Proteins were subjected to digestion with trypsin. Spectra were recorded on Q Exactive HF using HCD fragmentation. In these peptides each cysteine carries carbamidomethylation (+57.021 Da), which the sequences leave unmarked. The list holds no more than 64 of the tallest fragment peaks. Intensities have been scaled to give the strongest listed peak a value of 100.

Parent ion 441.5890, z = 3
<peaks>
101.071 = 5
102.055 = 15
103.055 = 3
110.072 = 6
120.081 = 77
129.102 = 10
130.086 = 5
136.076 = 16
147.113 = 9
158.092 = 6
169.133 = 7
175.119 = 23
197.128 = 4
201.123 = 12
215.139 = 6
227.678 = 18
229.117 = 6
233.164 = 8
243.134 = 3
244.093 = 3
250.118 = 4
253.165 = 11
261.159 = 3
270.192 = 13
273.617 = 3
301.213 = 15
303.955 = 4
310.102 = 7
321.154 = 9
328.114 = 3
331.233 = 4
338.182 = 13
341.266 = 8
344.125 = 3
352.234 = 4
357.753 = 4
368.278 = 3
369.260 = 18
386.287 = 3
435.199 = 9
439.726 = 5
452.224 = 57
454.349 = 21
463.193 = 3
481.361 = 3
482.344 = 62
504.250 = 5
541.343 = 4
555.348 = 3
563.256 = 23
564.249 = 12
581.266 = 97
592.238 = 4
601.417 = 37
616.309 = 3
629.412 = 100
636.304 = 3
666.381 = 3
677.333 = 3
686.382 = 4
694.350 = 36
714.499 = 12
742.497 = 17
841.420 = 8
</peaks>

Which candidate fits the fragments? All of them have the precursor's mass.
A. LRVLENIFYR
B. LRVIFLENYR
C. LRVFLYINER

The peptide is LRVIFLENYR (B). Matched ions (b and y): 6 for A, 11 for B and 5 for C.

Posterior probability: 0.99
Peak labels:
ion	m/z
b5	629.41
y4	581.27
Imm-F	120.08
b4	482.34
y3	452.22
a5	601.42
y5	694.35
y1	175.12
y4-H2O	563.26
a4	454.35
b3	369.26
b6	742.50
Imm-Y	136.08
Imm-E	102.06
y2	338.18
b2	270.19
a6	714.50
b2-NH3	253.17
y3-NH3	435.20
y2-NH3	321.15
a3	341.27
y6	841.42
b4-NH3++	233.16
LE-CO internal	215.14
y1-NH3	158.09
b3-NH3	352.23
LE internal	243.13
IF internal	261.16
EN internal	244.09